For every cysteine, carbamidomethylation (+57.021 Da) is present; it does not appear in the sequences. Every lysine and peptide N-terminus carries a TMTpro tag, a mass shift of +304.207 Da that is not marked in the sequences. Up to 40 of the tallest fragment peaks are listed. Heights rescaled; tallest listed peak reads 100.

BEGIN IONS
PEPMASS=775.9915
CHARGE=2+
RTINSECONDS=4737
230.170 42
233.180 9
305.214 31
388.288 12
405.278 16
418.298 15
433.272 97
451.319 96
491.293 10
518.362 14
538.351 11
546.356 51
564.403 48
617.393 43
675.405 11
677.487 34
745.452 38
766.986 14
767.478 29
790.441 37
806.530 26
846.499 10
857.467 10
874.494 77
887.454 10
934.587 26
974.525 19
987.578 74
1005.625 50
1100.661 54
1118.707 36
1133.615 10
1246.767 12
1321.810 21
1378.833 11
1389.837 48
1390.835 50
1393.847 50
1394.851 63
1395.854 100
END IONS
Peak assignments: 451.319 -> y1, 564.403 -> y2, 677.487 -> y3, 806.530 -> y4, 934.587 -> y5, 1005.625 -> y6, 1118.707 -> y7, 433.272 -> b1, 546.356 -> b2, 617.393 -> b3, 745.452 -> b4, 874.494 -> b5, 987.578 -> b6, 1100.661 -> b7, 857.467 -> b5-NH3, 405.278 -> a1, 518.362 -> a2, 846.499 -> a5, 766.986 -> precursor-H2O++, 767.478 -> precursor-NH3++, 305.214 -> intact tag
Suggested sequence: QIAQEIIK - 99%
Modified residues: only the fixed ones; Formula: C58[13C]14H125N13[15N]4O19; Precursor mass error: -0.3 ppm; Matched intensity: 62%; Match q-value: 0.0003; Protein match: Kinase suppressor of Ras 1 (KSR1, Q8IVT5); Organism: Homo sapiens; Observed mass: 1549.968 Da

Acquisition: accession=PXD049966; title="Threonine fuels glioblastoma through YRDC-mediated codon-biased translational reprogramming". This sample is of Homo sapiens origin. Cell pellets lysed in NP-40 buffer with protease and phosphatase inhibitors; 50 µg protein trypsin-digested, TMTpro labelled, fractionated, and analysed on an Orbitrap Fusion Lumos with MS2 acquisition. Sample details: strain: GSC456; material: glioblastoma stem cells; health: glioblastoma; fraction: 04. enzyme=trypsin. Instrument: Orbitrap Fusion Lumos (fragmentation by HCD).